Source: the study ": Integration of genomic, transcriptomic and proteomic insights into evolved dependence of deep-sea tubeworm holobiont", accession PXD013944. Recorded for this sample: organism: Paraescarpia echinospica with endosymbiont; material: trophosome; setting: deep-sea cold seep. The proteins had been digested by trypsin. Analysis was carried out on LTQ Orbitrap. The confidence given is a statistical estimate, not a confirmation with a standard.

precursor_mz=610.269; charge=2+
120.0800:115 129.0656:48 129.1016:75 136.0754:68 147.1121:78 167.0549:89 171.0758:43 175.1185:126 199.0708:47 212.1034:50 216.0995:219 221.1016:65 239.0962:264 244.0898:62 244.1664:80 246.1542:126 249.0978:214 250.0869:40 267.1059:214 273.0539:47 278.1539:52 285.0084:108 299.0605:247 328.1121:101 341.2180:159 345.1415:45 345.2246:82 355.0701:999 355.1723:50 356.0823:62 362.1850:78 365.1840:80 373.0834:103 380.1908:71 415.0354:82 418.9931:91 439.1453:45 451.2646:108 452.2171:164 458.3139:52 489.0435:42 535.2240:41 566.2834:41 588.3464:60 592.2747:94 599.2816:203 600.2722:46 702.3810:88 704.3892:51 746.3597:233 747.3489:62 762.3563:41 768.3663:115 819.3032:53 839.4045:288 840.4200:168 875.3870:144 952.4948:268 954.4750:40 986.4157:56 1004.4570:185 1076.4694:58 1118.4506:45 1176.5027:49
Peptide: TNEEFFSSMK
Confidence: 99%
Elemental formula: C53H78N12O19S
Calculated mass: 1218.5227 Da
Intensity explained: 25%
Bonds covered: 8 of 9
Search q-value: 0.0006
Precursor neutral mass: 1218.523 Da
Matched peaks: Imm-F at 120.08, y(1)-H2O at 129.10, y(1) at 147.11, b(2)-NH3 at 199.07, b(2) at 216.10, y(2) at 278.15, b(3)-NH3 at 328.11, b(3) at 345.14, y(3) at 365.18, y(4) at 452.22, y(5) at 599.28, y(6) at 746.36, y(7) at 875.39, y(8)-H2O at 986.42, y(8) at 1004.46